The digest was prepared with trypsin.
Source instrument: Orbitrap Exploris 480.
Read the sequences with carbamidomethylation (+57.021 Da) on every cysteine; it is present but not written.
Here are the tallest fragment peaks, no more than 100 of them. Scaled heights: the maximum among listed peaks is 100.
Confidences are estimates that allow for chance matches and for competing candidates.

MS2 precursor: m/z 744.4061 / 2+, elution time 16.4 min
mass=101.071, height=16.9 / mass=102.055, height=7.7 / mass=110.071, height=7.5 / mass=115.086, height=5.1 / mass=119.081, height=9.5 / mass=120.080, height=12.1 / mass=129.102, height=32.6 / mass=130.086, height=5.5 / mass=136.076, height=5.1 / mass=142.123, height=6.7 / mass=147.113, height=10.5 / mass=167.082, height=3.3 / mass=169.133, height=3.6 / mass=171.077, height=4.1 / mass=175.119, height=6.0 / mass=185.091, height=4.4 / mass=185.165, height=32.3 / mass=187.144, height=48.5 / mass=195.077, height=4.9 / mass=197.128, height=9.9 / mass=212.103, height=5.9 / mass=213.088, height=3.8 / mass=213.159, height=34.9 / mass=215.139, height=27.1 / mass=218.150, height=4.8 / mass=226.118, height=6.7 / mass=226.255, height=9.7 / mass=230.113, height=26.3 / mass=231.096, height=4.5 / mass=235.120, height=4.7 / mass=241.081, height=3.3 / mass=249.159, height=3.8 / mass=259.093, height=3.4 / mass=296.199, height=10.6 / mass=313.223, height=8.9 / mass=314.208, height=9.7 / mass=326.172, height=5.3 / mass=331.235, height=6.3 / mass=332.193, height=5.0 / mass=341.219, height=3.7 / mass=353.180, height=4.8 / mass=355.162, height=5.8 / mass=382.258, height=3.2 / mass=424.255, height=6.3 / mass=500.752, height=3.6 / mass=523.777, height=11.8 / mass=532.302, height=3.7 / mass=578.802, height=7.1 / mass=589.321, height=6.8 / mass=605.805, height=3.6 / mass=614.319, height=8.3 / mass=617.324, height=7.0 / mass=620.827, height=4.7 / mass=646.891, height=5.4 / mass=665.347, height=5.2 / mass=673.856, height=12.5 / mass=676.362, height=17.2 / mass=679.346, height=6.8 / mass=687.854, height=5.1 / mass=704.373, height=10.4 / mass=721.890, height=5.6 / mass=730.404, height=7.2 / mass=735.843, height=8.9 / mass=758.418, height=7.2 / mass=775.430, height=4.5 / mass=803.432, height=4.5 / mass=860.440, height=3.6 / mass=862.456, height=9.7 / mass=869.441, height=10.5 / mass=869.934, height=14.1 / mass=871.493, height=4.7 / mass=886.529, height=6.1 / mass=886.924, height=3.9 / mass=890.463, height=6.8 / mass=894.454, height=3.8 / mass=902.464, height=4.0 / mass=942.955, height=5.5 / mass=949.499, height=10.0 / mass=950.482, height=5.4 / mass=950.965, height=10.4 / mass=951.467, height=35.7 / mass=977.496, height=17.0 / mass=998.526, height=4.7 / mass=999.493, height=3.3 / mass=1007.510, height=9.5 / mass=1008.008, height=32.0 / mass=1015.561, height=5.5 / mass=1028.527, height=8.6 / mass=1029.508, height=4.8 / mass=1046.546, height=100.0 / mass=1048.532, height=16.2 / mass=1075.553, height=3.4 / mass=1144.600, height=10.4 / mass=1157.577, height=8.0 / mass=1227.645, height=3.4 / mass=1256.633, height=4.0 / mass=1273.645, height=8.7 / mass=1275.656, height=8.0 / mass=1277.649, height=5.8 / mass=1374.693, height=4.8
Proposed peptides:
* VLTQPSSVSGSLGQK (prob. 0.99)
Molecular formula: C63H110N18O23
Calculated mass: 1486.7991 Da
Explained intensity: 37%
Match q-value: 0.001
Peak assignments: 101.07 = imm(Q); 129.10 = y1-H2O; 130.09 = y1-NH3; 147.11 = y1; 185.17 = a2; 213.16 = b2; 296.20 = b3-H2O; 314.21 = b3; 332.19 = y3; 424.26 = b4-H2O; 523.78 = y11(2+); 532.30 = y5; 578.80 = y12-H2O(2+); 589.32 = y6; 676.36 = y7; 758.42 = y8-NH3; 775.43 = y8; 862.46 = y9; 949.50 = y10; 1028.53 = y11-H2O; 1029.51 = y11-NH3; 1046.55 = y11; 1157.58 = y12-NH3; 1275.66 = y13